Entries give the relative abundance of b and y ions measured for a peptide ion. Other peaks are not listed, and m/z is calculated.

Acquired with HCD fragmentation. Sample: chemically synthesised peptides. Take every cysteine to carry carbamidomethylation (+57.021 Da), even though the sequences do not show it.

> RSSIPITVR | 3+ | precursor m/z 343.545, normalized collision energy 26
175.119 14 y1
244.140 2 b2
271.158 2 b5++
274.187 5 y2
293.190 47 y5++
331.172 46 b3
375.235 76 y3
444.257 100 b4
488.319 34 y4
585.372 48 y5
654.393 1 b6

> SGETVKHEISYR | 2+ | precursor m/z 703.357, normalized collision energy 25
175.119 8 y1
274.103 8 b3
375.151 15 b4
425.214 10 y3
466.751 9 y7++
474.219 26 b5
516.285 11 y8++
538.298 16 y4
566.809 51 y9++
602.314 12 b6
631.330 14 y10++
659.841 12 y11++
667.341 26 y5
804.400 100 y6
868.416 12 b8
932.495 39 y7

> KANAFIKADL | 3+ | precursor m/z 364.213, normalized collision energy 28
132.102 68 y1
200.139 14 b2
314.182 19 b3
385.219 87 b4
422.756 7 b8++
446.261 100 y4
480.269 29 b9++
532.288 32 b5
559.345 94 y5
645.372 15 b6

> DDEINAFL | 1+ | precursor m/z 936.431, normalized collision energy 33
132.102 1 y1
231.061 43 b2
279.170 19 y2
360.104 100 b3
464.250 1 y4
473.188 18 b4
587.231 6 b5
658.268 35 b6
805.336 2 b7

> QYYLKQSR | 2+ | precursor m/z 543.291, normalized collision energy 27
175.119 8 y1
259.656 3 y4++
262.151 15 y2
292.129 27 b2
316.198 11 y5++
390.210 45 y3
397.730 30 y6++
455.193 18 b3
479.261 26 y7++
518.305 69 y4
568.277 3 b4
631.389 54 y5
696.372 2 b5
794.452 100 y6
911.462 1 b7
957.515 8 y7

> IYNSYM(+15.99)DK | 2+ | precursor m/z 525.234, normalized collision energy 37
147.113 20 y1
262.140 50 y2
277.155 36 b2
409.175 80 y3
572.238 40 y4
659.271 64 y5
773.313 100 y6
936.377 54 y7

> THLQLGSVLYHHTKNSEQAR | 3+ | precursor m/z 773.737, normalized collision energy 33
175.119 13 y1
239.114 100 b2
352.198 47 b3
480.257 14 b4
535.771 15 y9++
593.341 5 b5
604.300 19 y10++
685.832 3 y11++
704.332 10 y6
742.374 20 y12++
832.427 20 y7
835.424 5 y14++
863.935 38 y15++
920.477 23 y16++
933.475 29 y8
984.506 29 y17++
1041.048 62 y18++
1070.534 29 y9
1207.593 16 y10

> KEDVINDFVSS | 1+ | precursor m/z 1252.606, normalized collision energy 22
472.240 4 b4
585.324 23 b5
699.367 12 b6
781.373 6 y7
814.394 39 b7
880.441 4 y8
961.463 34 b8
1060.531 100 b9
1124.511 3 y10
1147.563 38 b10

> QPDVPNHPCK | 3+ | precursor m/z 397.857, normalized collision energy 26
147.113 5 y1
202.602 2 y3++
226.119 1 b2
271.131 8 y4++
307.143 8 y2
328.153 3 y5++
376.679 100 y6++
404.196 51 y3
426.213 9 y7++
483.727 5 y8++
523.230 10 b9++
532.253 2 y9++
541.255 9 y4
655.298 10 y5
752.351 19 y6

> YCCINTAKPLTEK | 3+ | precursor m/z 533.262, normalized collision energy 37
147.113 44 y1
276.155 4 y2
324.101 13 b2
377.203 23 y3
444.263 4 y8++
484.132 4 b3
490.287 4 y4
501.285 4 y9++
557.827 4 y10++
587.340 100 y5
637.842 14 y11++
715.435 16 y6
717.858 10 y12++
786.472 12 y7
887.520 13 y8
1001.563 30 y9

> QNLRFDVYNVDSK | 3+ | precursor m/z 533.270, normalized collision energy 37
147.113 45 y1
234.145 100 y2
243.109 7 b2
349.172 54 y3
448.240 26 y4
562.283 43 y5
659.362 5 b5
678.351 5 y11++
725.346 31 y6
726.349 11 b12++
735.373 6 y12++
774.389 38 b6
824.415 5 y7
873.458 12 b7

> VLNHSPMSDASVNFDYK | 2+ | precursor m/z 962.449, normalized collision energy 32
147.113 28 y1
213.160 17 b2
310.176 84 y2
327.203 9 b3
425.203 27 y3
464.262 35 b4
551.294 89 b5
570.261 6 b11++
572.271 19 y4
686.314 49 y5
687.306 18 y12++
779.387 6 b7
785.383 14 y6
799.351 17 y14++
856.373 9 y15++
872.415 15 y7
912.915 3 y16++
943.452 24 y8
981.446 9 b9
1052.483 7 b10
1058.479 7 y9
1139.515 11 b11
1145.511 13 y10
1238.583 7 b12
1276.551 10 y11
1352.626 10 b13
1373.604 100 y12
1460.636 34 y13
1597.695 9 y14
1614.722 11 b15